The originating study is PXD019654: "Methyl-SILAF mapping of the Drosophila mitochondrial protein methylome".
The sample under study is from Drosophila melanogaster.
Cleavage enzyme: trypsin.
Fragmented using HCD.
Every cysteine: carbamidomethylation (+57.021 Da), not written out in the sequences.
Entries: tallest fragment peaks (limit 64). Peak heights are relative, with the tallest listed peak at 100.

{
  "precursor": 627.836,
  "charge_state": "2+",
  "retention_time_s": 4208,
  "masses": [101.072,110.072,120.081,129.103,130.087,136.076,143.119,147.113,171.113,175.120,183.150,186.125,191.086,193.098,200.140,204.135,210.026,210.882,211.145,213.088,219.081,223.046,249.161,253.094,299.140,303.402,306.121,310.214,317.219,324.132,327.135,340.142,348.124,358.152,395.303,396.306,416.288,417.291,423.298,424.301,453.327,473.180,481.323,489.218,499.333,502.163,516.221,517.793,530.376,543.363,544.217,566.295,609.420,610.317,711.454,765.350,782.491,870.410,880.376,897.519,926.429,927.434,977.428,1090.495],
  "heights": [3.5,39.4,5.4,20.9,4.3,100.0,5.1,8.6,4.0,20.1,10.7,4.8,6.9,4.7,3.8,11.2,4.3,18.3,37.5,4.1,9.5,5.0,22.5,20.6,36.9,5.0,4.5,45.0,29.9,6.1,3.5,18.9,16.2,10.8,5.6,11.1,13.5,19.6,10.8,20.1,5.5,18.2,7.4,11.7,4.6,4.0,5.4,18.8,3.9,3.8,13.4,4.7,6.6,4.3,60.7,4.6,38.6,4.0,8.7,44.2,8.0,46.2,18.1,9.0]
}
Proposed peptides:
1) GYHDAPAGVVLR - secure
Calculated mass: 1253.6517 Da
Share of listed intensity explained: 41%
Bonds covered: 6 of 11
Protein's organism: Drosophila melanogaster
Precursor neutral mass: 1253.657 Da
Stretches of unproven order: G1-Y2, P6-A7, G8-L11
Peak identities: H immonium 110.07, Y immonium 136.08, y1+ 175.12, a2+ 193.10, internal HDA 324.13, b3-H2O+ 340.14, b3+ 358.15, b4+ 473.18, a5+ 516.22, y10++ 517.79, y5+ 543.36, b5+ 544.22, y7+ 711.45, y8+ 782.49, y9+ 897.52